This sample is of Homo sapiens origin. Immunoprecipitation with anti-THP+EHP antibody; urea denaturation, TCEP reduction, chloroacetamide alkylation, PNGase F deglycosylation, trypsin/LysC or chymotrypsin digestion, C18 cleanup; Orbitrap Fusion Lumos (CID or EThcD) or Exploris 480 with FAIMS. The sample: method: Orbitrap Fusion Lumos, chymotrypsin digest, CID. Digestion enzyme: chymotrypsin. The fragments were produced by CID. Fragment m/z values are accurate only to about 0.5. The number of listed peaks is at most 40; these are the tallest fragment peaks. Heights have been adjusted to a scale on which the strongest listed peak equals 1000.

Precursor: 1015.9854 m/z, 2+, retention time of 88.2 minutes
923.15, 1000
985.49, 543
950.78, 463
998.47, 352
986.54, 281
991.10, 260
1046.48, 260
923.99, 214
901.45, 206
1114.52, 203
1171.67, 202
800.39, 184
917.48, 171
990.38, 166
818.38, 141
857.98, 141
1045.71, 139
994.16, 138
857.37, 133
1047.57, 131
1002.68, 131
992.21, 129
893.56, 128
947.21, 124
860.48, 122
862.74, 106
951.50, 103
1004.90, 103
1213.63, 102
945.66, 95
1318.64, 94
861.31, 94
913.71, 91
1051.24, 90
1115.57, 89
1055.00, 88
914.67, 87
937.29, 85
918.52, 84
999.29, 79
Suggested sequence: VSPTDC[Carbamidomethyl]SAVEPEAEKALDL
Assignment confidence: 0.90
Mods: carbamidomethylation on C6 | Formula: C85H139N21O34S | Error: +2.4 ppm | Matched intensity: 50% | Bonds covered: 5 of 18 | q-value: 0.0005 | Species: Homo sapiens | Neutral mass: 2029.956 Da | Specificity: one end was not made by the enzyme | Residues whose order the peaks leave open: V1-S2, P3-A8, P11-D18
Peaks accounted for: b8-H2O 800.39; b8 818.38; b9 917.48; b9 13C 918.52; y17^2 923.15; b18^2 950.78; y9 985.49; y9 13C 986.54; b10 1046.48; b10 13C 1047.57; y10 1114.52; y10 13C 1115.57; y11 1213.63